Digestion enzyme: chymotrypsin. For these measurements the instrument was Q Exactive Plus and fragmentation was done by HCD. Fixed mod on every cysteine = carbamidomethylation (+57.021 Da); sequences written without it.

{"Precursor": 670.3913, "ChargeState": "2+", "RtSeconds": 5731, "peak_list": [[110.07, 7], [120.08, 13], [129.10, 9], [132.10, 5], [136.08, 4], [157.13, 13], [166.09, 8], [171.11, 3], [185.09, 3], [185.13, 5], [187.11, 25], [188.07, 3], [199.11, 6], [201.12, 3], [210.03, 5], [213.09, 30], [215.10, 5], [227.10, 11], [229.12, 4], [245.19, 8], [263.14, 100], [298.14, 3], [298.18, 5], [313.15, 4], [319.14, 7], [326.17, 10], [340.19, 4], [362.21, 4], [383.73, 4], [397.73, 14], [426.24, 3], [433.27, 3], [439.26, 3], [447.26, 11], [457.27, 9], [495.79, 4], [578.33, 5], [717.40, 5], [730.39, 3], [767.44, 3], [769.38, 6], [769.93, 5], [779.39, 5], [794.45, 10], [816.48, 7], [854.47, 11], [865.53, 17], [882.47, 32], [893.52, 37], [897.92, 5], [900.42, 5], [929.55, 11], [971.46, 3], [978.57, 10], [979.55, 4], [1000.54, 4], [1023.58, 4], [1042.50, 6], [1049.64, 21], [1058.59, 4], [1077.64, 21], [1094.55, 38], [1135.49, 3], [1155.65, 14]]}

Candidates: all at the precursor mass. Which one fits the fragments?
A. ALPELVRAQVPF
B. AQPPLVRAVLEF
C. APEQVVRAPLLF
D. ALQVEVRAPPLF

A, namely ALPELVRAQVPF. Count of matched b and y ions: 12 for A, 2 for B, 3 for C and 4 for D.

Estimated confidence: almost certain
Annotated peaks:
mz,ion
120.08,F immonium
157.13,a2
166.09,y1
185.13,b2
263.14,y2
340.19,internal LPE
362.21,y3
439.26,internal PELV
578.33,y10(2+)
717.40,y6
816.48,y7
929.55,y8
978.57,b9
1049.64,a10
1058.59,y9
1077.64,b10
1155.65,y10